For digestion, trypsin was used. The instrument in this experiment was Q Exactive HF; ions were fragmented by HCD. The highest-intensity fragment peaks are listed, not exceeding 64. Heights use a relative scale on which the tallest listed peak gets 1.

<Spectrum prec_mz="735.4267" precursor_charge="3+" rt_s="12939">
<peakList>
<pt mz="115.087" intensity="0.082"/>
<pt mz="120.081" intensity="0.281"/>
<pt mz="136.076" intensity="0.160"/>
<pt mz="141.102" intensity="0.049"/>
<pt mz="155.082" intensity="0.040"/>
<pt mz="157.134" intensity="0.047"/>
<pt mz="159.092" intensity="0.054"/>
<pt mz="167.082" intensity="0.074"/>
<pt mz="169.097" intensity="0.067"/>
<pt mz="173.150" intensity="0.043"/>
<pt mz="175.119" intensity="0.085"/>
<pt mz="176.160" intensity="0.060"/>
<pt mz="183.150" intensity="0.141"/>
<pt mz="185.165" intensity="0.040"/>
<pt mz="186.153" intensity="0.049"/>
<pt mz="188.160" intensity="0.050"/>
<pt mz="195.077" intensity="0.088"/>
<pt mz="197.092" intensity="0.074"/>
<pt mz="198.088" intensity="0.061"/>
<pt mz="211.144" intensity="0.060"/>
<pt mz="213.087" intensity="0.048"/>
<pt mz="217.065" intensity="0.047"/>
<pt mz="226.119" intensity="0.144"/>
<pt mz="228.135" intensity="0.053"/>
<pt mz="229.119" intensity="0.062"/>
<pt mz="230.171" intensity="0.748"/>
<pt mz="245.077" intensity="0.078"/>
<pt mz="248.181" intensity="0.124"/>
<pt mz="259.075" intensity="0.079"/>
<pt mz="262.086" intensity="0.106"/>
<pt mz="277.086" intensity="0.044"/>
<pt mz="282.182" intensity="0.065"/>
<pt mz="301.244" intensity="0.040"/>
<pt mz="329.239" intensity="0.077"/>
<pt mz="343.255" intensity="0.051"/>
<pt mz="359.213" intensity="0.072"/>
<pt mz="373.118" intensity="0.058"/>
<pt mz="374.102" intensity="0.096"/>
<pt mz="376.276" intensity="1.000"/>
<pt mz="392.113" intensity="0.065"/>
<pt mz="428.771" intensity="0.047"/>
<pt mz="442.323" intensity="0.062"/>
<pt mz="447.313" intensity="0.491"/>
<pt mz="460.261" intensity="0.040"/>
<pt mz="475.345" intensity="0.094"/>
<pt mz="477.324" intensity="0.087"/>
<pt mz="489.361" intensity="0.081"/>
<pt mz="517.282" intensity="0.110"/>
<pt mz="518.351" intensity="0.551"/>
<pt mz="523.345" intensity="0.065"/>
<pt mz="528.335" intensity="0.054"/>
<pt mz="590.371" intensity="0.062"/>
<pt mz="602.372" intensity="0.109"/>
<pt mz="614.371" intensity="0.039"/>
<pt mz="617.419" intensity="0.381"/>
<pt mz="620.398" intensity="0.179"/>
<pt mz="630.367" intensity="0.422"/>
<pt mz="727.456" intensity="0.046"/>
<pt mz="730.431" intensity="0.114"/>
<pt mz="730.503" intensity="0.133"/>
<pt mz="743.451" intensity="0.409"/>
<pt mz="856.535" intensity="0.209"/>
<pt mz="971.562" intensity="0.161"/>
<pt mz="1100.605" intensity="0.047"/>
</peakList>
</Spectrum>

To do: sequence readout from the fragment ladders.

The 3+ precursor at m/z 735.4267 corresponds to a neutral mass of 2203.258 Da.

The y ions, taken from the C-terminus, build up from water plus a proton (19.018):
y1 376.276: +357.258 = K(+229.16)
y2 447.313: +71.037 = A
y3 518.351: +71.038 = A
y4 617.419: +99.068 = V
y5 730.503: +113.084 = L/I
Remaining mass between the last y ion and MH+: 1473.76 = a stretch that the mass alone does not identify

Beginning at a proton (1.007), read the b ions from the N-terminus:
b1 359.213: +358.206 = E with the terminal +229.16
b2 460.261: +101.048 = T
b3 517.282: +57.021 = G
b4 630.367: +113.085 = L/I
b5 743.451: +113.084 = L/I
b6 856.535: +113.084 = L/I
b7 971.562: +115.027 = D
b8 1100.605: +129.043 = E

Across the two ladders, b 1100.605 to the complement of y 730.503: 374.16 = a stretch that the mass alone does not identify

What the steps support is (+229.16)-ETGLLLDE<374.16>LVAAK(+229.16); they leave the rest open. I and L are not distinguished.

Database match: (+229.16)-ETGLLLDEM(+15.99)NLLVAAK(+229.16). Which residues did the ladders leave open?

374.16 = M(+15.99)NL (calculated 374.162)
The whole peptide comes to 2203.254 Da, against 2203.258 measured.

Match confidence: 99%
Peak labels: int(NL) (228.135); int(LD) (229.119); whole tag (230.171); int(DE) (245.077); int(EM(+15.99)-H2O) (259.075); int(M(+15.99)N) (262.086); int(EM(+15.99)) (277.086); b1 (359.213); int(DEM(+15.99)-H2O) (374.102); y1 (376.276); int(DEM(+15.99)) (392.113); y2 (447.313); b2 (460.261); b3 (517.282); y3 (518.351); a4 (602.372); y4 (617.419); b4 (630.367); y5 (730.503); b5 (743.451); b6 (856.535); b7 (971.562); b8 (1100.605)